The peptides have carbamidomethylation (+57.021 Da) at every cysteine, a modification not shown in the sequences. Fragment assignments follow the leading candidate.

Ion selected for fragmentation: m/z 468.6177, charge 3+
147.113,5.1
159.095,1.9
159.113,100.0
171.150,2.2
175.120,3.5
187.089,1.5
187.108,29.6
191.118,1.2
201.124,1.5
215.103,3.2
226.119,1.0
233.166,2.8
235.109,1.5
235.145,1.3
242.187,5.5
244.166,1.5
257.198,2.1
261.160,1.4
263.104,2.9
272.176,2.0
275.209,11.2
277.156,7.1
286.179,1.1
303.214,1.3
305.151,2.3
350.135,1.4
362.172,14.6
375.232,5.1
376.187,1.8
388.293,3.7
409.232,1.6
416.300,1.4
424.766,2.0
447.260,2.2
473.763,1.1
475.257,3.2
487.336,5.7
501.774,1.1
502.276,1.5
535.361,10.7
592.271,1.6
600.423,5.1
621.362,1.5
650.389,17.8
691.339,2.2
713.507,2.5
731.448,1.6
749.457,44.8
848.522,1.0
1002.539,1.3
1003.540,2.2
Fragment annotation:
| m/z | ion |
|---|---|
| 175.120 | y1 |
| 303.214 | y2 |
| 416.300 | y3 |
| 487.336 | y4 |
| 600.423 | y5 |
| 713.507 | y6 |
| 592.271 | b5 |
| 691.339 | b6 |
| 226.119 | b2-17 |
Shortlist:
#1 NKDYAVLIALKR: probable
Modifications: none
Formula: C64H110N18O17
Monoisotopic mass: 1402.8296 Da
Intensity explained: 7%
Bonds covered: 7 of 11
Source protein: Proteasome subunit alpha type (A0A8R1WES0)
Taxon: Bombyx mori
Precursor neutral mass: 1402.831 Da
Residues whose order the peaks leave open: N1-A5
Likely co-fragmented peptide: SVVDFLKK, charge 2, m/z 468.28; its peaks: y1 147.113, b2 187.108, y2 275.209, b3 286.179, y3 388.293, y4 535.361, y5 650.389, y6 749.457, y7 848.522

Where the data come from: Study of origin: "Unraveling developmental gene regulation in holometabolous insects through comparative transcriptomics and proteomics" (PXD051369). Derived from Bombyx mori. Sample details: material: whole animal; time: pupa, day 3 post-pupation; stage: pupa. Proteolysis was carried out with trypsin. Instrument: Orbitrap Exploris 480; fragmentation: HCD.